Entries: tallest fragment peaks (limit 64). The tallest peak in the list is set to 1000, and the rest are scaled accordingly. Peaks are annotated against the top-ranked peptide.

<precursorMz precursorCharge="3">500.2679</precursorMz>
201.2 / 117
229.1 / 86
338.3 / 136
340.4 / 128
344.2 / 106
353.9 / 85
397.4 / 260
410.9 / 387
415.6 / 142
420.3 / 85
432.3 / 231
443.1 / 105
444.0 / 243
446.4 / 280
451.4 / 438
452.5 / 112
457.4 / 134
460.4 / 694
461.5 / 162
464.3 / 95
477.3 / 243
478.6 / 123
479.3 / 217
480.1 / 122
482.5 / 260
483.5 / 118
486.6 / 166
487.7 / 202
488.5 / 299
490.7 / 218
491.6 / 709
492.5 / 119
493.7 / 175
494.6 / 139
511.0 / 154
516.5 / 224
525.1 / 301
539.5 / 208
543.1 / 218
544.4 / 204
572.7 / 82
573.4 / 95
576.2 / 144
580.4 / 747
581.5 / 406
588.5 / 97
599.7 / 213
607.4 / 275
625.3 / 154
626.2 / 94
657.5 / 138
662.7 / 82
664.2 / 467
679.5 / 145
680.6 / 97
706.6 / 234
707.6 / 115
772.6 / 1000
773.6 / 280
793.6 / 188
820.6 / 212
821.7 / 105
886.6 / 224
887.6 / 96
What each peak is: 338.3 [y2 +YR]; 451.4 [y3 +I]; 580.4 [y4 +E]; 679.5 [y5 +V]; 793.6 [y6 +N]; 397.4 [y6^2]; 482.5 [y8^2 +AV]; 511.0 [y9^2 +G]; 479.3 [b4]; 607.4 [b6 +GA]; 706.6 [b7 +V]; 353.9 [b7^2]; 820.6 [b8 +N]; 410.9 [b8^2]; 460.4 [b9^2 +V]; 525.1 [b10^2 +E]; 452.5 [y3 M+1]; 707.6 [b7 M+1]; 821.7 [b8 M+1]
Assignment: MHPIGAVNVEIYR - high
PTMs: none
Elemental formula: C67H107N19O18S
Theoretical neutral mass: 1497.7762 Da
Intensity explained: 36%
Bonds covered: 8 of 12
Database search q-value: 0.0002
Observed mass: 1497.782 Da
Stretches of unproven order: M1-I4, Y12-R13

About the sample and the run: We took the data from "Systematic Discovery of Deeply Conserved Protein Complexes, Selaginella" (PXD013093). This one is from Selaginella moellendorffii. Experimental condition: run type: fraction series; material: green tissue; extract: native protein extract, size exclusion chromatography; fraction: SEC fraction 23. Cleaved with trypsin. Recorded on Orbitrap Fusion Lumos. Fragment masses are of low resolution, good to about 0.5 m/z.